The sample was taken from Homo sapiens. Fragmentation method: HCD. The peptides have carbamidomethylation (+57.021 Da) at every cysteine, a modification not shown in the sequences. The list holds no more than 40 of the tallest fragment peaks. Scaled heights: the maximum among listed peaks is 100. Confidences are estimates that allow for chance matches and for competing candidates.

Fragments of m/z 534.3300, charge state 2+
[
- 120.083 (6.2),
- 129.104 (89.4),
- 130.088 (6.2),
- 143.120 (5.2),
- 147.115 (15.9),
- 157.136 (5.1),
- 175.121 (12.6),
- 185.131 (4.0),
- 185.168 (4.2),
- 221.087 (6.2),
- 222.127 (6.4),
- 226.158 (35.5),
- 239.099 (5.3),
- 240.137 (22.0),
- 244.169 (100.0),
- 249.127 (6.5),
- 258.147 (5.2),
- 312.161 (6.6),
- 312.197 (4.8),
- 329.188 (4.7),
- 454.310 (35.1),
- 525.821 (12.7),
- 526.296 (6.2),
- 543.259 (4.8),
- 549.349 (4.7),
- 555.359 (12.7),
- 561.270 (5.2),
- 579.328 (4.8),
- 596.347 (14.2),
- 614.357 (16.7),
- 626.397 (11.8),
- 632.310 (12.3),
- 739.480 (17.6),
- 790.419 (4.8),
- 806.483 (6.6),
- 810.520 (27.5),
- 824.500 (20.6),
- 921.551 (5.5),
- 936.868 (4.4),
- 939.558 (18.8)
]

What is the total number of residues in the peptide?
Its length is 10 residues.

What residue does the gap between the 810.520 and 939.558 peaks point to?
It works out to 129.038, which fits glutamate (E) (residue mass 129.043).

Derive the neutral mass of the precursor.
1066.645 Da. Working: subtract the proton mass 1.00728 from the m/z, then multiply by 2.

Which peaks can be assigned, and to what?
147.12 (y1), 244.17 (y2), 454.31 (y4), 555.36 (y5), 626.40 (y6), 739.48 (y7), 810.52 (y8), 939.56 (y9), 258.15 (b2), 329.19 (b3), 614.36 (b6), 824.50 (b8), 921.55 (b9), 129.10 (y1-H2O), 130.09 (y1-NH3), 226.16 (y2-H2O), 240.14 (b2-H2O), 312.16 (b3-NH3), 596.35 (b6-H2O), 806.48 (b8-H2O), 525.82 (precursor-NH3(2+)), 157.14 (int. AL-CO), 185.13 (int. AL), 312.20 (int. TPL)

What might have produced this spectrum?
KEALATPLPK
Reliability: almost certain